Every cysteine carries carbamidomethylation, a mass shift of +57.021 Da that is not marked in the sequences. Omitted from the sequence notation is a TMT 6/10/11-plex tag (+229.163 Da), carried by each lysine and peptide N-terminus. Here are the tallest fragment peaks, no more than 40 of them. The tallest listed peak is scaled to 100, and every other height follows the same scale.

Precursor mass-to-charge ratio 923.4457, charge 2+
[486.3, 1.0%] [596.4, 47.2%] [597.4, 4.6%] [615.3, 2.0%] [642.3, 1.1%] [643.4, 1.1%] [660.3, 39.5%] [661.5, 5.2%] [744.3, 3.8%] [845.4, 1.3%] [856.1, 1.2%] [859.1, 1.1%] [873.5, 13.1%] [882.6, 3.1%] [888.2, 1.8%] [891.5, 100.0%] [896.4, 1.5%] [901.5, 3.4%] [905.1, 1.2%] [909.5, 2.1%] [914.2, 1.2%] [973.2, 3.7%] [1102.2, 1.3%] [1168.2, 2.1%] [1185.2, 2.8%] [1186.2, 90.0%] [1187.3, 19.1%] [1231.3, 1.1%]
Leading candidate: GAQEEEPTDPQLM[+15.9949]R (strong)
Molecular formula: C73[13C]4H125N20[15N]O29S | Precursor error: -0.5 ppm | Bond coverage: 4 of 13 | Source protein: Pre-B-cell leukemia transcription factor 1 (PBX1, P40424) | Species: Homo sapiens | Precursor neutral mass: 1844.877 Da
Annotation:
660.3	y5
973.2	y8
615.3	b4
744.3	b5
873.5	b6
1186.2	b9
1168.2	b9-H2O
1187.3	b9 isotope

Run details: The sample was obtained from Homo sapiens. The protein sample was treated with trypsin for digestion. The instrument in this experiment was Orbitrap Fusion; ions were fragmented by CID. Fragment m/z values are accurate only to about 0.5.